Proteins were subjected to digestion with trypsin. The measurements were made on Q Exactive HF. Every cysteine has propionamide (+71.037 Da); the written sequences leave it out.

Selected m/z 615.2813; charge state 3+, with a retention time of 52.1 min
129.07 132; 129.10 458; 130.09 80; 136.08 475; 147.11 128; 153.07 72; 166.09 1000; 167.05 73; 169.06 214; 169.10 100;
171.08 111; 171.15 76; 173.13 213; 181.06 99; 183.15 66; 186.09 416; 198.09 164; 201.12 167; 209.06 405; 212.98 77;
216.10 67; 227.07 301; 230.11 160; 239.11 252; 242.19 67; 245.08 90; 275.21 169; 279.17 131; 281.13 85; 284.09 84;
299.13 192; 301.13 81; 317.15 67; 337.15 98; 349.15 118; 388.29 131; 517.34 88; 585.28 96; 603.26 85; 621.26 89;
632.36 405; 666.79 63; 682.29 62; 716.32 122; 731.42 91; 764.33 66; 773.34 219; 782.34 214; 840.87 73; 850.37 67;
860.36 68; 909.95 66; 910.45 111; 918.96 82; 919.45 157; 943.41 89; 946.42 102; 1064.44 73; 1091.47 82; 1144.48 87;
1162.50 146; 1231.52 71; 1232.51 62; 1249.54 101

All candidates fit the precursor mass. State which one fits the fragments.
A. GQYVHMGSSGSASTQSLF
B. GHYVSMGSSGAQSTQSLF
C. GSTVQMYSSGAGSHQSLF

A.

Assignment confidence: firm, 99%
Ion assignments:
- 136.08: imm Y
- 166.09: y1
- 169.06: b2-NH3
- 186.09: b2
- 198.09: int GSA-H2O
- 216.10: int GSA
- 279.17: y2
- 299.13: int STQ-H2O
- 317.15: int STQ
- 349.15: b3
- 585.28: b5
- 666.79: b14-H2O^2+
- 716.32: b6
- 773.34: b7
- 860.36: b8
- 1091.47: b11
- 1144.48: b12-H2O
- 1162.50: b12
- 1231.52: b13-H2O
- 1232.51: b13-NH3
- 1249.54: b13